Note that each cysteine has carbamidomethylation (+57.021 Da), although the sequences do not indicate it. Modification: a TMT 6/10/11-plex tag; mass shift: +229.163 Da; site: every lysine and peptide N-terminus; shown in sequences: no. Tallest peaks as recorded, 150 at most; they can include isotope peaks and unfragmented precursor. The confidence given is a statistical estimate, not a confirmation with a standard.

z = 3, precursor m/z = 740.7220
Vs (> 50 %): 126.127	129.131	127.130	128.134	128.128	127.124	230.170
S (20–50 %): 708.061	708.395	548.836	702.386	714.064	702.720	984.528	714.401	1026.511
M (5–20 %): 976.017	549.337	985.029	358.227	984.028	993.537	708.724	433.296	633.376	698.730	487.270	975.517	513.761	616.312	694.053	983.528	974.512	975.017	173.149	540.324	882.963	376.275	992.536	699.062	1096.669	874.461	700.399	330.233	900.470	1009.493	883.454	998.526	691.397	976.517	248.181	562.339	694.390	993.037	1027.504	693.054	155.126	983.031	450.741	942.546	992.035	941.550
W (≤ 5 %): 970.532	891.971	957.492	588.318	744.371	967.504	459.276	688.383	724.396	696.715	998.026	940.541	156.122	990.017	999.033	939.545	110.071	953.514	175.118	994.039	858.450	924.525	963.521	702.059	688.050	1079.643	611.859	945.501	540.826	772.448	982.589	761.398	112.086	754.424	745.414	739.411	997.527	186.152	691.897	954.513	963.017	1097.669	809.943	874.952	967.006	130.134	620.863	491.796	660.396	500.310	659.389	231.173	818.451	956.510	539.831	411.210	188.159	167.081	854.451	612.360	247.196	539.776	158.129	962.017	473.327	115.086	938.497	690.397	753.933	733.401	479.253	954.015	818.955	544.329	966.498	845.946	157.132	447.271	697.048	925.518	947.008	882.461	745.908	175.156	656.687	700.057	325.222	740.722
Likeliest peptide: QEEQRGS(+79.97)PPLRAEGK
Certainty: very high, 99%
Modifications: phosphorylation on S7
Error: -1.1 ppm
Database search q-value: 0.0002
Source protein: Ganglioside-induced differentiation-associated protein 1 (GDAP1, Q8TB36)
Position in protein: 5-19
Ions assigned: R-NH3 immonium at 112.086, tag reporter at 126.127, tag reporter at 127.124, tag reporter at 127.130, tag reporter at 128.128, tag reporter at 128.134, tag reporter at 129.131, tag reporter at 130.134, intact tag at 230.170, intact tag M+1 at 231.173, a1 at 330.233, b1 at 358.227, y1 at 376.275, y2 at 433.296, b5++ at 450.741, a2 at 459.276, b6++ at 479.253, b2 at 487.270, y7-NH3++ at 491.796, y7++ at 500.310, b7-H3PO4++ at 513.761, y8-H2O++ at 539.831, y8-NH3++ at 540.324, y8-NH3++ M+1 at 540.826, y3-H2O at 544.329, y8++ at 548.836, y8++ M+1 at 549.337, y3 at 562.339, a3 at 588.318, y10-H3PO4++ at 611.859, y10-H3PO4++ M+1 at 612.360, b3 at 616.312, y4 at 633.376, precursor-H3PO4+++ at 708.061, precursor-H3PO4+++ M+1 at 708.395, precursor-H3PO4+++ M+2 at 708.724, precursor+++ at 740.722, b4 at 744.371, y12-H3PO4++ at 753.933, y5-NH3 at 772.448, y13-H3PO4++ at 818.451, y13-H3PO4++ M+1 at 818.955, b5-H2O at 882.461, b5 at 900.470, b6 at 957.492, y7-NH3 at 982.589, b7-H3PO4 at 1026.511, y8-NH3 at 1079.643, y8 at 1096.669, y8 M+1 at 1097.669

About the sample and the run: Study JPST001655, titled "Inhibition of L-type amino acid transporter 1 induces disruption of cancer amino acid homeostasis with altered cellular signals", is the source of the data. Derived from Homo sapiens. Experimental condition: material: biliary tract cancer cells; strain: KKU-100; time: 15 min; extract: Fe(III)-IMAC phosphopeptide enrichment. Enzyme used for proteolysis: trypsin. What were the spectra measured on? Q Exactive.